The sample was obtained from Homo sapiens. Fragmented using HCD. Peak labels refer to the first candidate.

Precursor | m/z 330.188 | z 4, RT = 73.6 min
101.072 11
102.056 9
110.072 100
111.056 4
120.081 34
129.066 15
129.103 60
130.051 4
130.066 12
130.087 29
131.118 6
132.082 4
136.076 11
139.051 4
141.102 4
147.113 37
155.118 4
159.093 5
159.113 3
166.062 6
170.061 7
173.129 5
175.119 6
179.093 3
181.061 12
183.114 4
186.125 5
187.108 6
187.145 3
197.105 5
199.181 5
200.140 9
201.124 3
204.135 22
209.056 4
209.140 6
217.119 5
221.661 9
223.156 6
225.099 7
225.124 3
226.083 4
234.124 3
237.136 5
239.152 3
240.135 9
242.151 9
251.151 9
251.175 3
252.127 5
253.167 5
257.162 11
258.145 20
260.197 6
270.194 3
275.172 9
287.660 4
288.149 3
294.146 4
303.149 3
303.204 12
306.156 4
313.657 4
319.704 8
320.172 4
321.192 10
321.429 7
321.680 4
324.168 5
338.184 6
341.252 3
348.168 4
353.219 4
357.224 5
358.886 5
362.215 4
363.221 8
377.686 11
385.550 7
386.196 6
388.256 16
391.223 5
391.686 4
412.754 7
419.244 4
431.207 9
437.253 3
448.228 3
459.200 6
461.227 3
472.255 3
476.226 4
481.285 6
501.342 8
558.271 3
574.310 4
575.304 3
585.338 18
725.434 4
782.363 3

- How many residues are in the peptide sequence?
  A total of 11 residues.

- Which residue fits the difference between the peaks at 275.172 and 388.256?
  The spacing comes out at 113.084. That corresponds to leucine or isoleucine (L/I), residue mass 113.084.

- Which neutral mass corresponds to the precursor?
  1316.723 Da, the result of (m/z minus 1.00728) times 4.

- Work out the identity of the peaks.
  147.11 y1
275.17 y2
388.26 y3
501.34 y4
251.18 y4^2
319.70 y5^2
725.43 y6
363.22 y6^2
412.75 y7^2
481.29 y8^2
321.19 y8^3
358.89 y9^3
129.10 y1-H2O
130.09 y1-NH3
257.16 y2-H2O
258.15 y2-NH3
226.08 b2-H2O
476.23 b4-H2O
288.15 b5-H2O^2
102.06 a1
306.16 internal HVS-H2O
320.17 internal SHI-H2O
324.17 internal HVS
338.18 internal SHI
437.25 internal LHVS
461.23 internal HVSH
101.07 Imm-Q
110.07 Imm-H

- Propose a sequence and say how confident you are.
  ENLHVSHILQK (very strong, 99%)

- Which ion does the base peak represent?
  Identity of m/z 110.072: Imm-H - the immonium ion of histidine.